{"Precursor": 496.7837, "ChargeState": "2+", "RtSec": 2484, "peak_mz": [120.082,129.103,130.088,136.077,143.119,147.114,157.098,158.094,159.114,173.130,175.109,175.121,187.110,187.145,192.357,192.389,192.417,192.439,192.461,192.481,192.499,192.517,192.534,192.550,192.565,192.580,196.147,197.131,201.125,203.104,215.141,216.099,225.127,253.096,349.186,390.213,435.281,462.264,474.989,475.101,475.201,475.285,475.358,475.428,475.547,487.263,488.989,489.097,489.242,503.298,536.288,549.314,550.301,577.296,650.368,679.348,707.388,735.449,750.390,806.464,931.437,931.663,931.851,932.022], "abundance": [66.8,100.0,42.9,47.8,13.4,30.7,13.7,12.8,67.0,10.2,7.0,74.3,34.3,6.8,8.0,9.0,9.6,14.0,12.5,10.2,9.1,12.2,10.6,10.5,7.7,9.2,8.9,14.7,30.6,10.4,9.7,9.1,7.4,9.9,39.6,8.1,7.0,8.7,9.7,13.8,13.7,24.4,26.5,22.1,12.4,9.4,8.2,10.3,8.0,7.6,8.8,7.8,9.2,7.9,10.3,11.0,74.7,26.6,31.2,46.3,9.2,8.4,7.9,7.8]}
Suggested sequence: SVVGFLSQR - 0.99
Monoisotopic mass: 991.5451 Da
Precursor mass error: +7.8 ppm
Explained intensity: 32%
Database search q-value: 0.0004
Source protein: DDB1- and CUL4-associated factor 5 (DCAF5, Q96JK2)
Protein positions: 13-21
Order not shown by the fragments: S1-V2, S7-Q8
Assignments: 120.08 F immonium; 158.09 y(1)-NH3+; 159.11 a(2)+; 175.12 y(1)+; 187.11 b(2)+; 390.21 y(3)+; 503.30 y(4)+; 650.37 y(5)+; 707.39 y(6)+; 806.46 y(7)+

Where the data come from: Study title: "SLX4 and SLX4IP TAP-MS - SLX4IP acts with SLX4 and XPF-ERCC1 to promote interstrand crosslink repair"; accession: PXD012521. Species sampled: Homo sapiens. Experimental condition: strain: HEK293T; material: cells; genotype: stable expression of C-terminal SFB-tagged SLX4IP; treatment: mitomycin C; dose: 100 ng/ml; time: 24 h; extract: tandem affinity purification (streptavidin and S-protein beads). The proteins were cleaved with trypsin. How were the spectra acquired? On Q Exactive, using HCD.